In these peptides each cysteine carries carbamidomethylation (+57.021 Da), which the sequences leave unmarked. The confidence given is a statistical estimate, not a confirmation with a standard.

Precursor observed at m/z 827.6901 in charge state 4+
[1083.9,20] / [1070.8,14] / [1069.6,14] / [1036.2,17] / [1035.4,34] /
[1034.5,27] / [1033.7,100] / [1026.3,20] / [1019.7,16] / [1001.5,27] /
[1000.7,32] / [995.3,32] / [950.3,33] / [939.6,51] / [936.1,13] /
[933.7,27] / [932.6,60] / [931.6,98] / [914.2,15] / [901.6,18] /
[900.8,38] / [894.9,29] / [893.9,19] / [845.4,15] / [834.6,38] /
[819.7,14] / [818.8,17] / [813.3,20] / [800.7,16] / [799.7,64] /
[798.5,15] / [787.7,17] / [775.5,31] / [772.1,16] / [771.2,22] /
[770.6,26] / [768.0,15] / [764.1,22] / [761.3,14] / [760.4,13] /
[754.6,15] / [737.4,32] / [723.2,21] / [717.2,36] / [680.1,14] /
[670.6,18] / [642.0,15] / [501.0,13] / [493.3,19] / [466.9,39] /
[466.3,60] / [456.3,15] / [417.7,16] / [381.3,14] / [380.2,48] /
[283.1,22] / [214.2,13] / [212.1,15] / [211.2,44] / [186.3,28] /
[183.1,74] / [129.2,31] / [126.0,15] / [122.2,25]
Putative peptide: unassigned
Measured neutral mass: 3306.731 Da

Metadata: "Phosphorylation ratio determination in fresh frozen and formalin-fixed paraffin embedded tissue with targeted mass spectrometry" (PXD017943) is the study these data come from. Species: Homo sapiens. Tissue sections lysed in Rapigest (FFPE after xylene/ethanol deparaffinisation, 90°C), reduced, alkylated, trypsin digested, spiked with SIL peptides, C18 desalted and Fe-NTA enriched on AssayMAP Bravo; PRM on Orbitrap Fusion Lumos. Experimental condition: material: formalin-fixed paraffin-embedded brain tissue; clinical group: normal brain. The mass spectrometer used for acquisition was Orbitrap Fusion Lumos. Fragment m/z values are accurate only to about 0.5.